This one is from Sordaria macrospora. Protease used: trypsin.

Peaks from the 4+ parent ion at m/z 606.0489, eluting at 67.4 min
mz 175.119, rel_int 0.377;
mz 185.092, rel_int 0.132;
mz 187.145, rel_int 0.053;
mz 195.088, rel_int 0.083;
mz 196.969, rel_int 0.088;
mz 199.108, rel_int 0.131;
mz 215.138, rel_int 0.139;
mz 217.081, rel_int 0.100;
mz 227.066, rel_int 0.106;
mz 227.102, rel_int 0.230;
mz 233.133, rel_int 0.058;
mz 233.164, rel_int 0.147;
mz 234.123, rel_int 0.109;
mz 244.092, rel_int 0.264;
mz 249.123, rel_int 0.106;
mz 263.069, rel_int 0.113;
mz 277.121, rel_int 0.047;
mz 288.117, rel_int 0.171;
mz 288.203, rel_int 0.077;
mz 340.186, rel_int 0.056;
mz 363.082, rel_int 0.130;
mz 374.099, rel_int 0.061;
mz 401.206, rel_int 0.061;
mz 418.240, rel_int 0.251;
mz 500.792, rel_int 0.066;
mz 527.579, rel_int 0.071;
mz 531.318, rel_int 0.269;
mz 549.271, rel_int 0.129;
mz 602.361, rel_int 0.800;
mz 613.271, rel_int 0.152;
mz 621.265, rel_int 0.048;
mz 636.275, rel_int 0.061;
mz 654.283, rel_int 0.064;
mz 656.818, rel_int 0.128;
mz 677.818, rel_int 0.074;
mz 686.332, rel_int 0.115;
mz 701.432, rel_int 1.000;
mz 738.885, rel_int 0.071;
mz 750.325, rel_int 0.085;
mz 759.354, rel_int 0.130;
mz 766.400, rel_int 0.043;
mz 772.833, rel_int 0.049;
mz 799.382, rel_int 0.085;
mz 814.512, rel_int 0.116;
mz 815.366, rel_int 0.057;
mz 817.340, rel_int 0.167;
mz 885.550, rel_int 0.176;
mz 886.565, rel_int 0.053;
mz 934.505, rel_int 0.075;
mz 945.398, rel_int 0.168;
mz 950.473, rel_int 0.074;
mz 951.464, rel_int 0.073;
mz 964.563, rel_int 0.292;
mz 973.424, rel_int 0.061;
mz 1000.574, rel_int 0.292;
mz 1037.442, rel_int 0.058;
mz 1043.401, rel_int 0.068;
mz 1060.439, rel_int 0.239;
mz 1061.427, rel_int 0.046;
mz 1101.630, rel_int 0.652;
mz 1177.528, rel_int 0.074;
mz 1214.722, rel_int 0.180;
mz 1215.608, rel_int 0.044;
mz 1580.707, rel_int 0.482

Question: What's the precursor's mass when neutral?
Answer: 2420.166 Da, calculated as (m/z − 1.00728) × 4.

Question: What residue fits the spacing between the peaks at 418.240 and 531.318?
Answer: The match is leucine or isoleucine (L/I): gap 113.078, residue mass 113.084.

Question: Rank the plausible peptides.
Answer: SPSTHGSYQDM(ox)ITDAIVALKDR
Reliability: confident

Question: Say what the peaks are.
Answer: [(175.12, "y1"), (185.09, "b2"), (187.15, "internal IT-CO"), (195.09, "internal HG"), (215.14, "internal IT"), (217.08, "internal TD"), (244.09, "internal QD"), (263.07, "internal DM(ox)"), (288.12, "internal TDA"), (401.21, "y3-NH3"), (418.24, "y3"), (500.79, "y9++"), (531.32, "y4"), (602.36, "y5"), (636.28, "b7-H2O"), (654.28, "b7"), (701.43, "y6"), (738.89, "y13++"), (814.51, "y7"), (817.34, "b8"), (885.55, "y8"), (945.40, "b9"), (1000.57, "y9"), (1043.40, "b10-NH3"), (1060.44, "b10"), (1101.63, "y10"), (1214.72, "y11")]